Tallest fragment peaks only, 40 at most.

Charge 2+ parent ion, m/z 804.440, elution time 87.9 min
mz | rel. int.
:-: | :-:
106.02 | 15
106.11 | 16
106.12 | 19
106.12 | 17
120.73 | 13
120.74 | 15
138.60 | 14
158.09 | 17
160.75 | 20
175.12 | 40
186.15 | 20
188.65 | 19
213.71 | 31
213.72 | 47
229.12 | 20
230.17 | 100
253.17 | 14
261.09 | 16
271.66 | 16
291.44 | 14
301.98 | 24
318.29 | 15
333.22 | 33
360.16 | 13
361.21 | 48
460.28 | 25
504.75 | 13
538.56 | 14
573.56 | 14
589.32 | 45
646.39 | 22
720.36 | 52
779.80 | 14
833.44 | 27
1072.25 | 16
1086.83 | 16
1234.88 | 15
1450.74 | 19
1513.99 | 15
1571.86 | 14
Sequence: (+229.16)-MVEMIETSGIIR
Estimated confidence: 0.99
PTMs: a TMT 6/10/11-plex tag on the N-terminus
Molecular formula: C66[13C]4H123N16[15N]O21S2
Monoisotopic mass: 1606.8625 Da
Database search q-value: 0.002
Order not fixed by the main ion series: T7-I11
Ion assignments: {"230.17": "tag ion", "720.36": "b4", "361.21": "b1", "589.32": "b3", "175.12": "y1", "333.22": "a1", "833.44": "b5", "460.28": "b2", "646.39": "y6", "158.09": "y1-17", "360.16": "int. VEM"}

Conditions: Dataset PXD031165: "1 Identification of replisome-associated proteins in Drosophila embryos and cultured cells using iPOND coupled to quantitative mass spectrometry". The sample is from Drosophila melanogaster. Experimental condition: material: whole embryos; time: 3-5 h after egg laying (post-MZT); extract: iPOND streptavidin pull-down of EdU-labelled nascent chromatin; multiplexed conditions: EdU pulse and thymidine chase replicates. Proteolysis was carried out with trypsin. The spectra were recorded with HCD fragmentation.